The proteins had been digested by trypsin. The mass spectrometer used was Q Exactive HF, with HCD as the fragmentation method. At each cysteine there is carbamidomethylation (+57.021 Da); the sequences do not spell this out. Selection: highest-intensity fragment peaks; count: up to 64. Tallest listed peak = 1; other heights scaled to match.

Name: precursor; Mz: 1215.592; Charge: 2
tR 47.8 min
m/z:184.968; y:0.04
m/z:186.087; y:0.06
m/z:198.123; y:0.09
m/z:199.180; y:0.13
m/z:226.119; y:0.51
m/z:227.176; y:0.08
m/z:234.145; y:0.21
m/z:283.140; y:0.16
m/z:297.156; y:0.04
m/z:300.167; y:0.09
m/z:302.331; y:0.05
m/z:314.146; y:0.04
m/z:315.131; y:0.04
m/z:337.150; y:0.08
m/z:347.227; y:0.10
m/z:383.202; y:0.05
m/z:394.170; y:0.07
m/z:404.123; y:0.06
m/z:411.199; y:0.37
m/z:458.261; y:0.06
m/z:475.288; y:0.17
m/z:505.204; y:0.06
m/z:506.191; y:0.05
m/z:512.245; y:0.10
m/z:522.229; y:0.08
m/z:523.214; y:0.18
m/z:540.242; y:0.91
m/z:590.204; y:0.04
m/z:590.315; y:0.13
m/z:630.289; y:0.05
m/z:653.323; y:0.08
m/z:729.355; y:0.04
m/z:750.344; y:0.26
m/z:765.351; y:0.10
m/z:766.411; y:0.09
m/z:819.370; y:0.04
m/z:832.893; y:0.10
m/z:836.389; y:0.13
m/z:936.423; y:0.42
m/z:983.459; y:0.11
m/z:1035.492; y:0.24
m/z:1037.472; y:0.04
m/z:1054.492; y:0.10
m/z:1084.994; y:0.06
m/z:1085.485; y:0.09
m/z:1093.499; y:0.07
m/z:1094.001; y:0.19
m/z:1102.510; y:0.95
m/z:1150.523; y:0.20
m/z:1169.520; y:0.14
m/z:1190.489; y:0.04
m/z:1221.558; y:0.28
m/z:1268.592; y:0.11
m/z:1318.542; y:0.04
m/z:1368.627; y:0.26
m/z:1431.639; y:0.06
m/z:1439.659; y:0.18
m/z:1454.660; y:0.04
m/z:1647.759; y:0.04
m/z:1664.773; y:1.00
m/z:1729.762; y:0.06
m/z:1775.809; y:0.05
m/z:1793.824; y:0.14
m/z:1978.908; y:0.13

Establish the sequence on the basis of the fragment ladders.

Converting the precursor at m/z 1215.592 (2+) to neutral mass gives 2429.169 Da.

With water plus a proton (19.018) as the starting point, the y ladder from the C-terminus reads:
y2 234.145: +215.127 = possibly K + S (order not shown)
y3 347.227: +113.082 = L/I
y4 475.288: +128.061 = Q
y5 590.315: +115.027 = D
y6 750.344: +160.029 = C(+57.02)
y7 936.423: +186.079 = W
y8 1035.492: +99.069 = V
y9 1150.523: +115.031 = D
y10 1221.558: +71.035 = A
y11 1368.627: +147.069 = F
y12 1439.659: +71.032 = A
y14 1664.773: +225.114 = possibly P + Q (order not shown)
y15 1793.824: +129.051 = E
y17 1978.908: +185.084 = possibly A + N, or G + Q (order not shown)
Gap from the last y ion to MH+: 451.27 = an unassigned stretch

From the N-terminus, the b series, with one proton (1.007) as its origin:
b2 227.176: +226.169 = possibly L/I + L/I
b? 766.411: +539.235 = an unassigned stretch

The complement of y 1978.908 lies 225.10 from b 227.176: possibly P + Q (order not shown)

Reading, N- to C-terminus: [226.169 Da][225.10 Da][185.084 Da]E[225.114 Da]AFADVWCDQL[215.127 Da] (unresolved stretches are given as masses). Any L could be I.

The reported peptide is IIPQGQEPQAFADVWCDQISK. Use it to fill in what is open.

The gap of 226.169 is II, calculated 226.168.
The gap of 225.10 is PQ, calculated 225.111.
The gap of 185.084 is GQ, calculated 185.080.
The gap of 225.114 is PQ, calculated 225.111.
The gap of 215.127 is SK, calculated 215.127.
Peptide mass: 2429.169 Da (calculated).

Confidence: 99%
Annotated peaks:
int(QG): 186.087
int(PQ-CO): 198.123
a2: 199.180
int(PQ): 226.119
b2: 227.176
y2: 234.145
int(PQG): 283.140
int(PQA): 297.156
int(QGQ): 314.146
int(GQE): 315.131
y3: 347.227
int(CDQ): 404.123
int(PQGQ): 411.199
y4-NH3: 458.261
y4: 475.288
int(PQGQE): 540.242
int(WCDQ): 590.204
y5: 590.315
int(PQAFAD): 630.289
y6: 750.344
b7: 766.411
y14++: 832.893
y7: 936.423
y8: 1035.492
y19-H2O++: 1093.499
y19-NH3++: 1094.001
y19++: 1102.510
y9: 1150.523
y10: 1221.558
y11: 1368.627
y12: 1439.659
y14-NH3: 1647.759
y14: 1664.773
y15-H2O: 1775.809
y15: 1793.824
y17: 1978.908